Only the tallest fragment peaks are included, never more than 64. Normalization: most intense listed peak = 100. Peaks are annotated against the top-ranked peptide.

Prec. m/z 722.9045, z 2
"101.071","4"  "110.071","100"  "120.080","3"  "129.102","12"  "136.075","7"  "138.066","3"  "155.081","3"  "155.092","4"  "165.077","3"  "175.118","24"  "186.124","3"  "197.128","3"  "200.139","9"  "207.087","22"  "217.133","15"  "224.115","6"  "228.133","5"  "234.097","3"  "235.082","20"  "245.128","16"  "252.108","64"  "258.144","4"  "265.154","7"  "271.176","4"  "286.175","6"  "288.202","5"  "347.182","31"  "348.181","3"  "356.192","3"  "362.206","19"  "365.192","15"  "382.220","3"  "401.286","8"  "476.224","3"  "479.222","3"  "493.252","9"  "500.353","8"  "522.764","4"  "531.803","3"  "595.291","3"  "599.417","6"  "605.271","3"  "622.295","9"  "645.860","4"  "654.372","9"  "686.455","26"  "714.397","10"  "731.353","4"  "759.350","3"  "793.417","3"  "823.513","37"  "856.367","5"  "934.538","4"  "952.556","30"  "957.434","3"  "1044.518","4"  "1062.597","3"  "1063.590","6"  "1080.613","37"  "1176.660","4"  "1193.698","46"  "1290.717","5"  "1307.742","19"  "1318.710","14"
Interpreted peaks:
  175.118 y1 +R
  288.202 y2 +I
  401.286 y3 +L
  500.353 y4 +V
  599.417 y5 +V
  686.455 y6 +S
  823.513 y7 +H
  952.556 y8 +E
  1080.613 y9 +Q
  1193.698 y10 +L
  1307.742 y11 +N
  654.372 y11(2+)
  252.108 b2 +HN
  365.192 b3 +L
  493.252 b4 +Q
  622.295 b5 +E
  759.350 b6 +H
  1044.518 b9 +SVV
  522.764 b9(2+)
  271.176 y2-NH3
  934.538 y8-H2O
  1062.597 y9-H2O
  1063.590 y9-NH3
  531.803 y9-H2O(2+)
  1176.660 y10-NH3
  1290.717 y11-NH3
  645.860 y11-NH3(2+)
  234.097 b2-H2O
  235.082 b2-NH3
  347.182 b3-H2O
  476.224 b4-NH3
  605.271 b5-NH3
  224.115 a2
  731.353 a6
  200.139 int. NL-CO
  228.133 int. NL
  286.175 int. SVV
  356.192 int. NLQ
  101.071 Q immonium
  110.071 H immonium
Likeliest peptide: HNLQEHSVVLIR
Confidence: almost certain, 99%
Close rivals: none in contention
Chemical formula: C63H105N21O18
Theoretical neutral mass: 1443.7946 Da
Precursor error: -0.1 ppm
Intensity explained: 78%
Backbone bonds with an ion: 11 of 11
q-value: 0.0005
Organism: Bacillus subtilis
Measured neutral mass: 1443.794 Da
Cleavage: one end was not made by the enzyme

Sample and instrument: The biological material was derived from Bacillus subtilis subsp. subtilis str. 168. Recorded for this sample: strain: 168 trp+; material: cells (intracellular proteins); extract: Lys-C digest; method: Q Exactive, HCD. MS2 fragmentation method: HCD.